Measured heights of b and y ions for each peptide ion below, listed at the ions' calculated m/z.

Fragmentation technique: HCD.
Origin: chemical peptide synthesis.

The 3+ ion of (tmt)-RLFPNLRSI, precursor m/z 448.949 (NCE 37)
  132.1019 <14> (y1)
  193.6393 <50> (b1^2)
  219.1339 <17> (y2)
  250.1813 <12> (b2^2)
  323.7155 <29> (b3^2)
  350.2110 <16> (y6^2)
  372.2419 <10> (b4^2)
  375.2350 <17> (y3)
  386.2713 <10> (b1)
  429.2634 <100> (b5^2)
  485.8054 <34> (b6^2)
  488.3191 <24> (y4)
  499.3554 <2> (b2)
  563.8560 <1> (b7^2)
  602.3621 <44> (y5)
  646.4238 <4> (b3)
  699.4148 <78> (y6)
  743.4766 <1> (b4)
  846.4832 <11> (y7)
  857.5195 <8> (b5)
  959.5673 <5> (y8)
  970.6036 <2> (b6)

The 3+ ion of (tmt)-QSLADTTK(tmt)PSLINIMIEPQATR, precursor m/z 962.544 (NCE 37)
  175.1190 <60> (y1)
  276.1666 <8> (y2)
  347.2037 <7> (y3)
  358.2288 <40> (b1)
  445.2608 <26> (b2)
  558.3448 <26> (b3)
  572.3151 <100> (y5)
  629.3820 <15> (b4)
  652.3847 <60> (b8^2)
  701.3577 <18> (y6)
  744.4089 <92> (b5)
  800.9692 <28> (b11^2)
  814.4418 <22> (y7)
  845.4566 <13> (b6)
  857.5112 <34> (b12^2)
  914.5327 <69> (b13^2)
  945.4822 <38> (y8)
  946.5043 <27> (b7)
  970.5637 <18> (y15^2)
  971.0747 <53> (b14^2)
  1036.5950 <27> (b15^2)
  1058.5663 <16> (y9)
  1071.6113 <40> (y17^2)
  1129.1248 <9> (y18^2)
  1157.6582 <14> (b17^2)
  1172.6093 <42> (y10)
  1264.7014 <14> (y21^2)
  1285.6932 <36> (y11)
  1398.7773 <12> (y12)
  1582.8622 <72> (y14)

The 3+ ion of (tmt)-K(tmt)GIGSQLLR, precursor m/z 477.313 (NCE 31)
  175.1190 <69> (y1)
  288.2030 <3> (y2)
  294.2177 <12> (b1^2)
  322.7284 <9> (b2^2)
  379.2704 <18> (b3^2)
  401.2871 <2> (y3)
  407.7812 <7> (b4^2)
  451.2972 <12> (b5^2)
  515.3265 <100> (b6^2)
  529.3456 <2> (y4)
  571.8685 <99> (b7^2)
  616.3777 <3> (y5)
  628.4105 <38> (b8^2)
  673.3992 <16> (y6)
  786.4832 <2> (y7)
  843.5047 <9> (y8)
  1142.7297 <1> (b7)

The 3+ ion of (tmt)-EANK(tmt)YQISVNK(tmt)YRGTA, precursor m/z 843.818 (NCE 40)
  359.2128 <100> (b1)
  404.2252 <14> (y4)
  430.2499 <45> (b2)
  451.2790 <30> (b4^2)
  532.8107 <47> (b5^2)
  544.2928 <43> (b3)
  567.2885 <17> (y5)
  596.8400 <95> (b6^2)
  612.8485 <11> (y9^2)
  653.3820 <25> (b7^2)
  669.3906 <8> (y10^2)
  696.8980 <18> (b8^2)
  746.4322 <24> (b9^2)
  803.4537 <11> (b10^2)
  901.5507 <18> (b4)
  924.5464 <17> (y6)
  1038.5894 <37> (y7)
  1050.6019 <15> (y14^2)
  1063.6143 <11> (b12^2)
  1064.6140 <17> (b5)
  1086.1205 <16> (y15^2)
  1137.6577 <18> (y8)
  1192.6726 <23> (b6)
  1224.6898 <46> (y9)
  1305.7567 <11> (b7)
  1337.7739 <25> (y10)
  1465.8324 <17> (y11)
  1628.8958 <14> (y12)

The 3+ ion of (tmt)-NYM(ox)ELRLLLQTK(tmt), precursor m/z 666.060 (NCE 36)
  344.2131 <15> (b1)
  376.2757 <35> (y1)
  477.3234 <30> (y2)
  507.2765 <10> (b2)
  526.7734 <5> (b6^2)
  605.3820 <25> (y3)
  607.4133 <100> (y8^2)
  671.9346 <5> (y9^2)
  718.4661 <25> (y4)
  783.3544 <20> (b4)
  826.9840 <5> (y11^2)
  831.5501 <15> (y5)
  944.6342 <15> (y6)

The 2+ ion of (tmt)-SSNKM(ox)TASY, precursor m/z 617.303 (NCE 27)
  182.0812 <24> (y1)
  269.1132 <91> (y2)
  323.6897 <8> (b4^2)
  340.1503 <16> (y3)
  397.2074 <22> (b5^2)
  441.1980 <9> (y4)
  447.7313 <35> (b6^2)
  483.2498 <95> (b7^2)
  526.7658 <82> (b8^2)
  588.2334 <11> (y5)
  646.3721 <65> (b4)
  793.4075 <65> (b5)
  894.4553 <62> (b6)
  965.4924 <100> (b7)
  1052.5244 <5> (b8)